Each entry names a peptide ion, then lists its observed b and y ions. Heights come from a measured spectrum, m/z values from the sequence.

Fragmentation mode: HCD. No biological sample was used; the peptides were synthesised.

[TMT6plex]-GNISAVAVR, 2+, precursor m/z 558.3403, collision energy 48
175.1190;100 <y1>
274.1874;9 <y2>
287.1917;17 <b1>
345.2245;10 <y3>
401.2346;53 <b2>
444.2929;6 <y4>
514.3187;29 <b3>
515.3300;11 <y5>
601.3507;61 <b4>
602.3621;24 <y6>
672.3878;80 <b5>
715.4461;4 <y7>
771.4562;21 <b6>
829.4890;3 <y8>
842.4933;8 <b7>

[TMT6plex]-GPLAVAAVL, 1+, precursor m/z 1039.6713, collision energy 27
287.1917;5 <b1>
497.3285;11 <b3>
568.3656;36 <b4>
667.4340;58 <b5>
738.4711;48 <b6>
753.4869;3 <y8>
809.5082;71 <b7>
908.5767;100 <b8>

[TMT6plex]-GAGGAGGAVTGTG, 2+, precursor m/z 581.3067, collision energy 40
177.0870;12 <y2>
234.1084;2 <y3>
287.1917;3 <b1>
335.1561;1 <y4>
358.2288;5 <b2>
415.2502;4 <b3>
472.2717;11 <b4>
543.3088;12 <b5>
600.3303;11 <b6>
657.3517;76 <b7>
728.3889;100 <b8>
827.4573;16 <b9>
928.5049;3 <b10>

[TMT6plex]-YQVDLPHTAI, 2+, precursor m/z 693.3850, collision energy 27
304.1867;3 <y3>
393.2336;3 <b1>
441.2456;7 <y4>
521.2921;4 <b2>
538.2984;27 <y5>
541.7952;76 <b7^2>
592.3191;100 <b8^2>
620.3605;3 <b3>
627.8376;65 <b9^2>
651.3824;16 <y6>
735.3875;49 <b4>
766.4094;1 <y7>
848.4716;51 <b5>
945.5243;3 <b6>
1082.5833;5 <b7>

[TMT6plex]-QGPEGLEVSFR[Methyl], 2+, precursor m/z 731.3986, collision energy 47
189.1346;100 <y1>
336.2030;11 <y2>
358.2288;71 <b1>
415.2502;42 <b2>
423.2350;9 <y3>
512.3030;3 <b3>
522.3035;15 <y4>
641.3456;15 <b4>
651.3461;2 <y5>
698.3671;40 <b5>
764.4301;1 <y6>
811.4511;14 <b6>
821.4516;8 <y7>
940.4937;11 <b7>
950.4942;1 <y8>
1039.5621;1 <b8>
1047.5470;1 <y9>
1104.5684;3 <y10>

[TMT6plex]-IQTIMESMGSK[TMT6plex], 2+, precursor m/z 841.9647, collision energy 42
343.2543;100 <b1>
376.2757;43 <y1>
463.3078;23 <y2>
471.3128;95 <b2>
520.3292;47 <y3>
572.3605;81 <b3>
651.3697;23 <y4>
685.4446;41 <b4>
738.4017;34 <y5>
816.4851;21 <b5>
867.4443;16 <y6>
945.5276;23 <b6>
998.4848;20 <y7>
1032.5597;10 <b7>
1111.5688;6 <y8>
1212.6166;5 <y9>
1220.6217;3 <b9>
1340.6752;3 <y10>